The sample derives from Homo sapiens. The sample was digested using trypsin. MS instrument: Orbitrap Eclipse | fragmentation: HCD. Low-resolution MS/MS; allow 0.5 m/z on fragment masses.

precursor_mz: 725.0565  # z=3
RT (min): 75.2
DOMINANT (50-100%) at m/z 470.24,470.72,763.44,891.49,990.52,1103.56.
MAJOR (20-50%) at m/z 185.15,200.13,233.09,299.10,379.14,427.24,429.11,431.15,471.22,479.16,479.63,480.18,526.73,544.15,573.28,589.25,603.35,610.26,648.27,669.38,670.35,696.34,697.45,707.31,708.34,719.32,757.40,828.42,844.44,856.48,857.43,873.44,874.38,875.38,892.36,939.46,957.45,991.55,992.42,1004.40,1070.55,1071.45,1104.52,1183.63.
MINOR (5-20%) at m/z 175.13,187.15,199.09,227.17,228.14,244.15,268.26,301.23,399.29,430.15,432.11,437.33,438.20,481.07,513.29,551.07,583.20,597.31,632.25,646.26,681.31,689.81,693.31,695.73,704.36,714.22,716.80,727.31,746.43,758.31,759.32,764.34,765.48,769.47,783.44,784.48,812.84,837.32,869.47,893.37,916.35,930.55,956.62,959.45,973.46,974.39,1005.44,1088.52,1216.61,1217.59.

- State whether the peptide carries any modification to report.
  Yes. On the peptide: oxidation on M7.

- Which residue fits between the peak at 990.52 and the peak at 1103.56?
  The step is 113.04; leucine or isoleucine (L/I) has residue mass 113.08 and matches it.

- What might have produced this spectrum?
  PARDLGM(ox)VTILVQDTDTALK (very likely) or P(ox)ARDLGMVTILVQDTDTALK (long shot)

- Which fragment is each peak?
  379.14 b7(2+); 479.16 b9(2+); 526.73 b10-H2O(2+); 610.26 b6; 648.27 y6; 669.38 y18(3+); 719.32 parent-H2O(3+); 757.40 b7; 758.31 b7+i; 763.44 y7 or b14(2+); 828.42 a8; 856.48 b8; 873.44 y8-H2O; 874.38 y8-NH3; 875.38 y8-NH3+i; 891.49 y8; 892.36 y8+i; 939.46 b9-H2O; 957.45 b9 or b18(2+); 973.46 y9-NH3; 990.52 y9; 991.55 y9+i; 1070.55 b10; 1071.45 b10+i; 1103.56 y10; 1104.52 y10+i; 1183.63 b11; 1216.61 y11; 1217.59 y11+i

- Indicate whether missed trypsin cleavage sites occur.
  1, on the C-terminal side of R3.

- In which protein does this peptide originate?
  Bifunctional epoxide hydrolase 2 (EPHX2, P34913), residues 192 to 211.

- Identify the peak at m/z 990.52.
  Peak m/z 990.52 -> y9: the last 9 residues (VQDTDTALK), charge 1+.